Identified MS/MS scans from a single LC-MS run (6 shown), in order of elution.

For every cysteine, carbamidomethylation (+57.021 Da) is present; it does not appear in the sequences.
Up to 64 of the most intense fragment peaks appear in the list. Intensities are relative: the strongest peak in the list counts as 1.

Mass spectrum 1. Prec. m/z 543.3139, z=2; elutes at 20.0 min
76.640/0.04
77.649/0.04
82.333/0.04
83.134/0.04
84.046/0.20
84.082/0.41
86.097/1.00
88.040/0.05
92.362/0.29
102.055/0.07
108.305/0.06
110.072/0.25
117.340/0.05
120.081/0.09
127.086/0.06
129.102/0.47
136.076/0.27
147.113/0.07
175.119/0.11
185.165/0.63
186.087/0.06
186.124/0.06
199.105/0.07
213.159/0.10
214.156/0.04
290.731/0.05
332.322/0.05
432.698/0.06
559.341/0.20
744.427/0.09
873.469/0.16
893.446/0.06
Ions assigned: [(84.046, "imm(E-H2O)"), (84.082, "imm(K-NH3)"), (86.097, "imm(L/I)"), (102.055, "imm(E)"), (129.102, "y(1)-H2O"), (147.113, "y(1)"), (185.165, "a(2)"), (186.087, "GQ internal"), (199.105, "PT internal"), (213.159, "b(2)"), (559.341, "y(5)"), (744.427, "y(7)"), (873.469, "y(8)")]
Best hit: VIEGQPTITK
Confidence: good
Molecular formula: C48H84N12O16 | Bonds covered: 4 of 9 | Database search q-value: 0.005 | Protein's organism: Salmo salar

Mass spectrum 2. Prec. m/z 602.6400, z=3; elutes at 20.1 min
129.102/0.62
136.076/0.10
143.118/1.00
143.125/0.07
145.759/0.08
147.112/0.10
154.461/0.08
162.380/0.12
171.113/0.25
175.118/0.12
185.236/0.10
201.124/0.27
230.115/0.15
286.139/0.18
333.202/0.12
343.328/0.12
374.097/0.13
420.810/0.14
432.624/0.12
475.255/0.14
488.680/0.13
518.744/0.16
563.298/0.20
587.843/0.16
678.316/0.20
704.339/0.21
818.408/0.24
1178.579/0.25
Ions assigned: [(129.102, "y(1)-H2O"), (143.118, "a(2)"), (147.112, "y(1)"), (171.113, "b(2)"), (230.115, "TQ internal"), (286.139, "b(3)"), (563.298, "y(4)"), (678.316, "y(5)"), (704.339, "y(12)^2"), (818.408, "y(14)^2"), (1178.579, "y(10)")]
Best hit: AVDITQGSEVKDEMRK
Confidence: good
Molecular formula: C74H128N22O28S | Bonds covered: 7 of 15 | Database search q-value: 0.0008 | Protein's organism: Salmo salar

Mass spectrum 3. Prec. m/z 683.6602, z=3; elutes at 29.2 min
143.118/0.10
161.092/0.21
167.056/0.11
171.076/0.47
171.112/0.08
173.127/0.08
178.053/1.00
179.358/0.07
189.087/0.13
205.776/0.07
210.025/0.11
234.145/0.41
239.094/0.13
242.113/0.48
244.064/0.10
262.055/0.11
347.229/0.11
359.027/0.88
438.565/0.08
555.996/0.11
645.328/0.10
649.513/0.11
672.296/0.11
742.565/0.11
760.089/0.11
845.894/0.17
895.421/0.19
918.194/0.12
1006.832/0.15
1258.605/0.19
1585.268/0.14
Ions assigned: [(161.092, "a(2)"), (171.076, "b(2)-H2O"), (189.087, "b(2)"), (234.145, "y(2)"), (242.113, "b(3)-H2O"), (347.229, "y(3)"), (845.894, "y(15)^2"), (895.421, "y(16)^2")]
Best hit: TSAVESSEGAYKEAYEISK
Confidence: good
Molecular formula: C88H137N21O35 | Bonds covered: 5 of 18 | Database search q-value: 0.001 | Protein's organism: Salmo salar

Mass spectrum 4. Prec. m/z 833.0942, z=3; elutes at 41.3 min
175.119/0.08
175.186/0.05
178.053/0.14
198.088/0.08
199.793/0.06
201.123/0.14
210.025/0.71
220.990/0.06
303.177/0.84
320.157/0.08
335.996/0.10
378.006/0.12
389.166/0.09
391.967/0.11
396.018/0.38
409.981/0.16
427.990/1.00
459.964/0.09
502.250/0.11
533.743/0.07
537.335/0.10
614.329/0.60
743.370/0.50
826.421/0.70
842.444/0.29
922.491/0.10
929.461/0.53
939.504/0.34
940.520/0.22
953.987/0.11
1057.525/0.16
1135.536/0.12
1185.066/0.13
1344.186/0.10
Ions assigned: [(175.119, "y(1)"), (201.123, "SL internal"), (303.177, "y(2)"), (389.166, "SSVD internal"), (614.329, "y(5)"), (743.370, "y(6)"), (826.421, "b(7)"), (842.444, "y(7)"), (929.461, "y(8)"), (939.504, "b(8)"), (1057.525, "y(9)")]
Best hit: FHQNSLVISSVDIQSVEPVDQR
Confidence: good
Molecular formula: C108H173N31O37 | Bonds covered: 9 of 21 | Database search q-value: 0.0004

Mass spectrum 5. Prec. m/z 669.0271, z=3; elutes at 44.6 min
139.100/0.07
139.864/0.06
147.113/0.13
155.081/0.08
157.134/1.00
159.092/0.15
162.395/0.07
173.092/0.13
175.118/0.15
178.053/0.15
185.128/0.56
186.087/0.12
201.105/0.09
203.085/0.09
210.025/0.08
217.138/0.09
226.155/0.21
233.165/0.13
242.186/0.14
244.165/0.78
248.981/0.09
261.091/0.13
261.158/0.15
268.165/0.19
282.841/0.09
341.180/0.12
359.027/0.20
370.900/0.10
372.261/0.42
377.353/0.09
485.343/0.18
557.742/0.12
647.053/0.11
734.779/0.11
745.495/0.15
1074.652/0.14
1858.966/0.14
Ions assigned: [(147.113, "y(1)"), (155.081, "TA-H2O internal"), (157.134, "a(2)"), (173.092, "TA internal"), (185.128, "b(2)"), (186.087, "QG internal"), (203.085, "AM internal"), (226.155, "y(2)-H2O"), (233.165, "LF-CO internal"), (242.186, "IK internal"), (244.165, "y(2)"), (261.091, "ME internal"), (261.158, "LF internal"), (268.165, "b(3)-H2O"), (372.261, "y(3)"), (485.343, "y(4)"), (745.495, "y(6)"), (1074.652, "y(9)"), (1858.966, "b(17)")]
Best hit: ALTAMEQGEESLFIIKPK
Confidence: good
Molecular formula: C90H149N21O28S | Bonds covered: 7 of 17 | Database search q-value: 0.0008

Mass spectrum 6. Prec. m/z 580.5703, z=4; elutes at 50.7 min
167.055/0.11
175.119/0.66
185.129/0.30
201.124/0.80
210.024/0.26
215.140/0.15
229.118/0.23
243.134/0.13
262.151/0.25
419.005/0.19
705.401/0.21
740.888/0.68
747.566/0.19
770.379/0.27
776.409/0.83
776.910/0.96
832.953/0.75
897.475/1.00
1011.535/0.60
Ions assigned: [(175.119, "y(1)"), (185.129, "b(2)"), (201.124, "LD-CO internal"), (215.140, "IE-CO internal"), (229.118, "LD internal"), (243.134, "IE internal"), (262.151, "y(2)"), (740.888, "y(12)^2"), (776.409, "y(13)^2"), (776.910, "y(13)^2 iso1"), (832.953, "y(14)^2"), (897.475, "y(15)^2"), (1011.535, "y(17)^2")]
Best hit: LALDIEIATYRKLLEGEESR
Confidence: good
Molecular formula: C102H171N27O34 | Bonds covered: 8 of 19 | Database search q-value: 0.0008

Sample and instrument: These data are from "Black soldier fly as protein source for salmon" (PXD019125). Organism of origin: Salmo salar. The study tested how diets with graded levels of black soldier fly larvae meal or paste, replacing part of the protein of a fishmeal and plant protein control diet, affect gut health, immune response and the skin mucus proteome of pre-smolt Atlantic salmon. Seven diets (two controls, three larvae meal levels, two larvae paste levels) were fed to triplicate tanks for seven weeks, and skin mucus from three fish per diet was analysed by label-free proteomics. Recorded for this sample: material: skin mucus; time: 7 weeks of feeding. Proteolysis: trypsin. Precursors were fragmented using HCD; instrument: Q Exactive.